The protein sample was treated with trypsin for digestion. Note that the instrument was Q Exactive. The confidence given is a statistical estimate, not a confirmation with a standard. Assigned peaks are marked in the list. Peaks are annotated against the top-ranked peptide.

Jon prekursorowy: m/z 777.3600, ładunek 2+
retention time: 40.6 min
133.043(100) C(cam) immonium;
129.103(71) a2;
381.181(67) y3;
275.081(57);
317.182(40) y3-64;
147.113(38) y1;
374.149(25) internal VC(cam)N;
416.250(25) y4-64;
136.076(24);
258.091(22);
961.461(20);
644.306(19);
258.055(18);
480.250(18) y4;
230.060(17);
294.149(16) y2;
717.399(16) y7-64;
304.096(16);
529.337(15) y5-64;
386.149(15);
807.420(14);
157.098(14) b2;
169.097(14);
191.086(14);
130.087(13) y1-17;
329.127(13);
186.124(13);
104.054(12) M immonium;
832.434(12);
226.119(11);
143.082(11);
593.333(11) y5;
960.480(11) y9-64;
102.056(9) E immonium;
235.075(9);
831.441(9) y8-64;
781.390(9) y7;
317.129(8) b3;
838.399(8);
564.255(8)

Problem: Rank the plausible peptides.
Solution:
  GVC(cam)NVENGMLVSM(ox)K (very high)

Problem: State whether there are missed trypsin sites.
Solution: No site was missed.

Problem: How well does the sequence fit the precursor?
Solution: The error is +0.4 ppm relative to the theoretical m/z of 777.3597.